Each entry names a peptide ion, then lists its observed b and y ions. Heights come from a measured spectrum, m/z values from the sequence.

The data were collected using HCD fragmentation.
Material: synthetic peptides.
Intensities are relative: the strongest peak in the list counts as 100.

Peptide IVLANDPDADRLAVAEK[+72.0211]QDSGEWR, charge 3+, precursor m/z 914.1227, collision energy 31
175.119  36 [y1]
213.160  62 [b2]
326.244  22 [b3]
361.198  10 [y2]
397.281  2 [b4]
439.194  3 [y7 2+]
490.241  3 [y3]
511.324  1 [b5]
539.252  4 [y8 2+]
547.262  8 [y4]
590.801  1 [b11 2+]
634.294  21 [y5]
647.344  1 [b12 2+]
723.404  1 [b7]
724.344  2 [y12 2+]
749.321  15 [y6]
838.430  5 [b8]
858.937  8 [y14 2+]
877.380  12 [y7]
909.468  5 [b9]
916.450  2 [y15 2+]
951.969  8 [y16 2+]
1009.482  2 [y17 2+]
1058.009  100 [y18 2+]
1077.496  13 [y8]
1115.522  16 [y19 2+]
1172.544  22 [y20 2+]
1180.596  2 [b11]
1206.539  4 [y9]
1208.062  14 [y21 2+]
1264.604  41 [y22 2+]
1277.576  10 [y10]
1293.680  2 [b12]
1314.138  1 [y23 2+]
1364.717  1 [b13]
1376.644  3 [y11]
1447.681  1 [y12]
1560.765  1 [y13]
1663.865  1 [b16]

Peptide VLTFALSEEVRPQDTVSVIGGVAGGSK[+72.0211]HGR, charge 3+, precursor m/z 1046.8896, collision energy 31
175.119  60 [y1]
213.160  30 [b2]
232.140  11 [y2]
314.207  79 [b3]
369.199  17 [y3]
385.699  13 [y7 2+]
421.217  12 [y8 2+]
461.276  7 [b4]
470.752  3 [y9 2+]
499.262  12 [y10 2+]
527.773  15 [y11 2+]
532.313  28 [b5]
569.315  5 [y4]
584.315  23 [y12 2+]
633.849  3 [y13 2+]
645.397  13 [b6]
656.347  3 [y5]
677.365  12 [y14 2+]
713.369  21 [y6]
770.390  40 [y7]
777.423  1 [y16 2+]
793.415  1 [b14 2+]
834.937  13 [y17 2+]
841.427  56 [y8]
843.938  22 [b15 2+]
861.472  5 [b8]
936.989  3 [b17 2+]
940.496  23 [y9]
990.514  12 [b9]
997.517  34 [y10]
1054.539  100 [y11]
1071.576  7 [b20 2+]
1075.077  4 [y21 2+]
1089.583  10 [b10]
1100.086  2 [b21 2+]
1139.599  17 [y22 2+]
1167.623  42 [y12]
1204.120  5 [y23 2+]
1245.684  36 [b11]
1247.636  47 [y24 2+]
1266.691  4 [y13]
1304.178  30 [y25 2+]
1339.696  5 [y26 2+]
1353.723  13 [y14]
1413.231  14 [y27 2+]
1452.792  1 [y15]
1463.755  12 [y28 2+]
1482.775  1 [b29 2+]
1553.839  1 [y16]
1668.866  6 [y17]
1686.870  1 [b15]
1785.938  4 [b16]

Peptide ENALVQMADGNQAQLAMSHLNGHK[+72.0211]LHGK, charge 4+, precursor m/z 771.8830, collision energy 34
147.113  75 [y1]
204.134  23 [y2]
244.093  66 [b2]
315.130  100 [b3]
341.193  38 [y3]
428.214  44 [b4]
454.277  27 [y4]
527.282  27 [b5]
605.321  11 [y16 3+]
606.833  15 [y10 2+]
650.349  11 [y11 2+]
654.393  18 [y5]
655.341  21 [b6]
715.870  33 [y12 2+]
743.371  25 [y20 3+]
751.388  71 [y13 2+]
786.381  18 [b7]
807.930  53 [y14 2+]
848.474  26 [y7]
871.960  30 [y15 2+]
907.478  91 [y16 2+]
962.517  48 [y8]
971.507  22 [y17 2+]
1029.467  64 [b10]
1057.040  28 [y19 2+]
1075.601  26 [y9]
1114.553  20 [y20 2+]
1150.072  29 [y21 2+]
1212.660  19 [y10]
1215.592  20 [y22 2+]
1299.692  28 [y11]
1430.732  22 [y12]
1501.769  13 [y13]